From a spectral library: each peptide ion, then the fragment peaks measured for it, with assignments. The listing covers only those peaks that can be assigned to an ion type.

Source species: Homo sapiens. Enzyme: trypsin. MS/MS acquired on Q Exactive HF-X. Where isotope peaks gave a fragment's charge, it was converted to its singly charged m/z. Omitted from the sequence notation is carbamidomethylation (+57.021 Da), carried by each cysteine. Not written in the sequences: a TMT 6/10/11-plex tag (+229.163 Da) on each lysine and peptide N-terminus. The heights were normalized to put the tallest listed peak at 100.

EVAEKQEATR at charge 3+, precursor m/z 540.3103
101.071 9% = imm. Q | 102.055 12% = imm. E | 112.087 15% = imm. R-NH3 | 158.093 20% = y1-NH3 | 175.120 76% = y1 |
230.171 100% = intact tag | 259.141 10% = y2-NH3 | 276.167 5% = y2 | 331.219 18% = a1 | 347.205 30% = y3 |
359.214 43% = b1 | 458.283 24% = b2 | 529.321 19% = b3 | 604.306 6% = y5 | 658.361 16% = b4 |
1015.622 46% = b5 | 1090.609 7% = y7 | 1161.646 28% = y8
Probability: 0.99